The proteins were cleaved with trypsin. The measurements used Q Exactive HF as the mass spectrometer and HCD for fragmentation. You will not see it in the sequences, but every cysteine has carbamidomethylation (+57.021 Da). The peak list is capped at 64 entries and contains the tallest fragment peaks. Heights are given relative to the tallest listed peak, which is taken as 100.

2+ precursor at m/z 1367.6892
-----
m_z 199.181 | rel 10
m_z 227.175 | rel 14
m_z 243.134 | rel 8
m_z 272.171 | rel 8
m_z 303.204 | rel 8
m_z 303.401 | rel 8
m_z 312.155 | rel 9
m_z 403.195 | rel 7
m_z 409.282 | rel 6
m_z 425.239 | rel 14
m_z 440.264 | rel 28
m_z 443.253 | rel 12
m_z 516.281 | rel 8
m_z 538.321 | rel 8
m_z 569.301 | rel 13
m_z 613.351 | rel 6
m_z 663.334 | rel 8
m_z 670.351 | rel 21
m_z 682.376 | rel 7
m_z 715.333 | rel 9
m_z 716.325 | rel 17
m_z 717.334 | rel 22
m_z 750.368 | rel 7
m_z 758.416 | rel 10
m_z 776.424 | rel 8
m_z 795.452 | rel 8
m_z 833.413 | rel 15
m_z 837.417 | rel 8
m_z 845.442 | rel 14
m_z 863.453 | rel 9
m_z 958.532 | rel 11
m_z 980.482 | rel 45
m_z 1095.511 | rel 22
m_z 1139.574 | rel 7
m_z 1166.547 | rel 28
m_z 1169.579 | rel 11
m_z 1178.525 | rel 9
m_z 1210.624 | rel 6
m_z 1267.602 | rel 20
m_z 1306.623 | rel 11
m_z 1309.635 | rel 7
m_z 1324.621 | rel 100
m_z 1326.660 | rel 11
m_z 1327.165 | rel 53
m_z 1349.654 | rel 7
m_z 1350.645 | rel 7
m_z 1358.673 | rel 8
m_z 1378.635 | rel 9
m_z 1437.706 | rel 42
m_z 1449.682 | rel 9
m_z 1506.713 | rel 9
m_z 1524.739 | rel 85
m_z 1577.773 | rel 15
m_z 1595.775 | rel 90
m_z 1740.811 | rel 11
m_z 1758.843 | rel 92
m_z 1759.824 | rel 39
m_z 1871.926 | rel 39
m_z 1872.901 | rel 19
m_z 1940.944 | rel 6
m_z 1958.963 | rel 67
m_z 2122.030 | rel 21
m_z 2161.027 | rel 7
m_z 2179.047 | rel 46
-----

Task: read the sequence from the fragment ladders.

The precursor is at m/z 1367.6892, its charge is 2+, and its neutral mass is 2733.364 Da.

y series, C-terminal end first, starting from the mass of water plus a proton (19.018):
y? 303.204: +284.186 = possibly K + R
y? 440.264: +137.060 = H
y? 569.301: +129.037 = E
y? 670.351: +101.050 = T
y? 833.413: +163.062 = Y
y? 980.482: +147.069 = F
y? 1095.511: +115.029 = D
y? 1166.547: +71.036 = A
y? 1267.602: +101.055 = T
y? 1324.621: +57.019 = G
y? 1437.706: +113.085 = L/I
y? 1524.739: +87.033 = S
y? 1595.775: +71.036 = A
y? 1758.843: +163.068 = Y
y? 1871.926: +113.083 = L/I
y? 1958.963: +87.037 = S
y? 2122.030: +163.067 = Y
y? 2179.047: +57.017 = G
How far from the last y ion to MH+? 555.32 = a stretch that the mass alone does not identify

b ladder from the N-terminus, baseline proton = 1.007:
b2 227.175: +226.168 = maybe L/I + L/I
b4 443.253: +216.078 = possibly D + T, or E + S
b6 613.351: +170.098 = possibly A + V, or G + L/I
b7 776.424: +163.073 = Y
b8 863.453: +87.029 = S
b? 1210.624: +347.171 = a stretch that the mass alone does not identify

b 443.253 plus y 2179.047 differs from the neutral mass plus two protons by 113.08 = L/I

From these steps alone: (226.168 Da)(216.078 Da)LGYSLYASLGTADFYTEH(284.186 Da). L is written for L/I.

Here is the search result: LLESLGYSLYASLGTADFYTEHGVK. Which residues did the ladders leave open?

226.168 = LL (calculated 226.168)
216.078 = ES (calculated 216.075)
284.186 = GVK (calculated 284.185)
The peptide's calculated mass is 2733.354 Da.

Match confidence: 99%
Fragment matches: y3 = 303.204, y4 = 440.264, y5 = 569.301, y6 = 670.351, y7 = 833.413, y8 = 980.482, y9 = 1095.511, y10 = 1166.547, y11 = 1267.602, y12 = 1324.621, y13 = 1437.706, y14 = 1524.739, y15 = 1595.775, y16 = 1758.843, y17 = 1871.926, y18 = 1958.963, y19 = 2122.030, y20 = 2179.047, b2 = 227.175, b4 = 443.253, b6 = 613.351, b7 = 776.424, b8 = 863.453, b11 = 1210.624, y12-H2O = 1306.623, y14-H2O = 1506.713, y15-H2O = 1577.773, y16-H2O = 1740.811, y18-H2O = 1940.944, y20-H2O = 2161.027, b4-H2O = 425.239, b5-H2O = 538.321, b7-H2O = 758.416, b8-H2O = 845.442, b9-H2O = 958.532, a2 = 199.181, parent-H2O++ = 1358.673, int. LE = 243.134